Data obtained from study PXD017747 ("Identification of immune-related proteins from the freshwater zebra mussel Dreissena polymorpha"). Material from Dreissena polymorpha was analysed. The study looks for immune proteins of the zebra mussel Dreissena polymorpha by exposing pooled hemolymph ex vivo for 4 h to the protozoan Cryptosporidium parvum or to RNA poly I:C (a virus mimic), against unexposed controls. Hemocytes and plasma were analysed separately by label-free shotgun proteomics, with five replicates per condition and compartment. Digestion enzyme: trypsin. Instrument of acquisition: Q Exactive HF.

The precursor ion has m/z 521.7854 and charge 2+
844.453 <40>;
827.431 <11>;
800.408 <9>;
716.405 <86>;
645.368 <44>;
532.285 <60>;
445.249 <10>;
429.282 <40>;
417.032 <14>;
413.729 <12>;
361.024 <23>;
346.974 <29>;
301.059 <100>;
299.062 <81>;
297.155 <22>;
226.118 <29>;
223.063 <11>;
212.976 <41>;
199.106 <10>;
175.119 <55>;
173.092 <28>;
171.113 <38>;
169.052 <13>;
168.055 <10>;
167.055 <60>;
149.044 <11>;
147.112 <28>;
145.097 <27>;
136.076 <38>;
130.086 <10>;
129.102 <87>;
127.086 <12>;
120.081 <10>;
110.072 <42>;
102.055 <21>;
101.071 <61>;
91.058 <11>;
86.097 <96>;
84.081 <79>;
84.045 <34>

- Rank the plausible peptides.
  TPQALSAAQR
Match probability: 99%
Alternatives: none in contention

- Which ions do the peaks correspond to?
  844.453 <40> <y8>;
827.431 <11> <y8-17>;
800.408 <9> <?>;
716.405 <86> <y7>;
645.368 <44> <y6>;
532.285 <60> <y5>;
445.249 <10> <y4>;
429.282 <40> <?>;
417.032 <14> <?>;
413.729 <12> <y8-18^2>;
361.024 <23> <?>;
346.974 <29> <?>;
301.059 <100> <?>;
299.062 <81> <?>;
297.155 <22> <PQA internal>;
226.118 <29> <?>;
223.063 <11> <?>;
212.976 <41> <?>;
199.106 <10> <b2>;
175.119 <55> <y1>;
173.092 <28> <?>;
171.113 <38> <a2>;
169.052 <13> <?>;
168.055 <10> <?>;
167.055 <60> <?>;
149.044 <11> <?>;
147.112 <28> <?>;
145.097 <27> <?>;
136.076 <38> <?>;
130.086 <10> <?>;
129.102 <87> <?>;
127.086 <12> <?>;
120.081 <10> <?>;
110.072 <42> <?>;
102.055 <21> <?>;
101.071 <61> <Imm-Q>;
91.058 <11> <?>;
86.097 <96> <Imm-L/I>;
84.081 <79> <?>;
84.045 <34> <Imm-Q-17>

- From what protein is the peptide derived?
  HTH cro/C1-type domain-containing protein (DPMN_080740, A0A9D3YRI7), residues 24 to 33.

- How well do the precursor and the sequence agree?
  Calc. m/z 521.7856, error -0.4 ppm.